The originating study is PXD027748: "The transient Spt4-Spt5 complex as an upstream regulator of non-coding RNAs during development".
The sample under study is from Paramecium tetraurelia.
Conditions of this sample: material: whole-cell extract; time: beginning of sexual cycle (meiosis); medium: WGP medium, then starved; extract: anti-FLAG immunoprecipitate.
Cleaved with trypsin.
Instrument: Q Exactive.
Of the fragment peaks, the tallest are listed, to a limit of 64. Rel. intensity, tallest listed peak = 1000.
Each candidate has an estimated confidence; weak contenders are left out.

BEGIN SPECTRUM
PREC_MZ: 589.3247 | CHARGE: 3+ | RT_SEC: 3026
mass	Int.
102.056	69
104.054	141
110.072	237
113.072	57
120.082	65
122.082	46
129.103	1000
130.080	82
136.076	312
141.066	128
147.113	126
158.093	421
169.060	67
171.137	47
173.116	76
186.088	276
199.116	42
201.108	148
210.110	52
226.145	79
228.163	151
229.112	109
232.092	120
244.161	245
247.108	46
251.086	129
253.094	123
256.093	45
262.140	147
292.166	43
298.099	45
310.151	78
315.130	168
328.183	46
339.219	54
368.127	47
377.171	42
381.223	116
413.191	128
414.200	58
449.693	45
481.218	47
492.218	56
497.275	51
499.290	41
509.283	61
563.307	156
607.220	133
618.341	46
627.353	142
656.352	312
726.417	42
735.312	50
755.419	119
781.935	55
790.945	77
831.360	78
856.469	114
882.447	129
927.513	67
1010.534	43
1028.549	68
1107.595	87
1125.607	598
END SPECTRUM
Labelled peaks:
mz,ion
147.11,y1 +K
381.22,y3 +HP
509.28,y4 +Q
656.35,y5 +F
755.42,y6 +V
856.47,y7 +T
927.51,y8 +A
1028.55,y9 +T
1125.61,y10 +P
563.31,y10^2+
627.35,y11^2+ +K
726.42,y13^2+ +VV
790.95,y14^2+ +E
186.09,b2 +NA
315.13,b3 +E
414.20,b4 +V
129.10,y1-18
1010.53,y9-18
1107.60,y10-18
618.34,y11-18^2+
781.94,y14-18^2+
169.06,b2-17
497.28,b10-18^2+
158.09,a2
413.19,int(FQH)
102.06,imm(E)
110.07,imm(H)
120.08,imm(F)
Assignment: NAEVVKPTATVFQHPK
Confidence: 99%
Modifications: none; Molecular formula: C80H128N22O23; Monoisotopic mass: 1764.9523 Da; Error: +0.0 ppm; Explained intensity: 59%; Cleavages seen: 13 of 15; Neutral mass: 1764.952 Da; Residues whose order the peaks leave open: N1-A2, H14-P15